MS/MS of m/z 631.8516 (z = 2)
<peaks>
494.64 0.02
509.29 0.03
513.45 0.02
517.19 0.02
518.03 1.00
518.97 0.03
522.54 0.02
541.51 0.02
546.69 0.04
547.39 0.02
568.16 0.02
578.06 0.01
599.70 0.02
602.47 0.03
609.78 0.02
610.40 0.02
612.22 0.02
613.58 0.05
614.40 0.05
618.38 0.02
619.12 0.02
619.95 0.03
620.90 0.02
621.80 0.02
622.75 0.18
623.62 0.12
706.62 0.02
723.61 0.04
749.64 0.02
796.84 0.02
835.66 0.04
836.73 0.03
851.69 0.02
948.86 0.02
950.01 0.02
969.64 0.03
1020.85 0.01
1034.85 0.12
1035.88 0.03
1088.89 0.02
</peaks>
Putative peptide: DIPTITQSLFK
Confidence: 90%
PTMs: none
Chemical formula: C58H95N13O18
Mass error: -2.5 ppm
Share of listed intensity explained: 66%
Backbone bonds with an ion: 4 of 10
Taxon: Selaginella moellendorffii
Precursor neutral mass: 1261.689 Da
Order not shown by the fragments: D1-I2, P3-I5, Q7-L9, F10-K11
Assignments:
<peaks>
494.64 0.02 ?
509.29 0.03 ?
513.45 0.02 ?
517.19 0.02 ?
518.03 1.00 y(9)++
518.97 0.03 ?
522.54 0.02 b(5)-H2O
541.51 0.02 ?
546.69 0.04 ?
547.39 0.02 ?
568.16 0.02 ?
578.06 0.01 ?
599.70 0.02 ?
602.47 0.03 ?
609.78 0.02 ?
610.40 0.02 ?
612.22 0.02 ?
613.58 0.05 a(6)
614.40 0.05 ?
618.38 0.02 ?
619.12 0.02 ?
619.95 0.03 ?
620.90 0.02 ?
621.80 0.02 ?
622.75 0.18 y(5)
623.62 0.12 ?
706.62 0.02 y(6)-NH3
723.61 0.04 y(6)
749.64 0.02 ?
796.84 0.02 ?
835.66 0.04 ?
836.73 0.03 ?
851.69 0.02 ?
948.86 0.02 ?
950.01 0.02 ?
969.64 0.03 b(9)
1020.85 0.01 ?
1034.85 0.12 y(9)
1035.88 0.03 y(9) isotope
1088.89 0.02 ?
</peaks>

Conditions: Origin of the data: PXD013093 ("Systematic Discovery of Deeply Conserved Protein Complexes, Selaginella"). Organism(s): Selaginella moellendorffii. Co-fractionation mass spectrometry of a native protein extract from the spike moss Selaginella moellendorffii to discover conserved protein complexes. One extract from green tissue was separated by size exclusion chromatography and by a triple-column ion exchange series, and each fraction was analysed by LC-MS/MS. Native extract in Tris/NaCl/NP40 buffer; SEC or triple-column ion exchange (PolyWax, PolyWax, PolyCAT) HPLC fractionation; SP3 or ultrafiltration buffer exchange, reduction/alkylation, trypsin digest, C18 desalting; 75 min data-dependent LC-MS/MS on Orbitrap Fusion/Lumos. Experimental condition: run type: fraction series; material: green tissue; extract: native protein extract, size exclusion chromatography; fraction: SEC fraction 06. enzyme=trypsin. Instrument for these spectra: Orbitrap Fusion Lumos. Fragment tolerance: 0.5 m/z.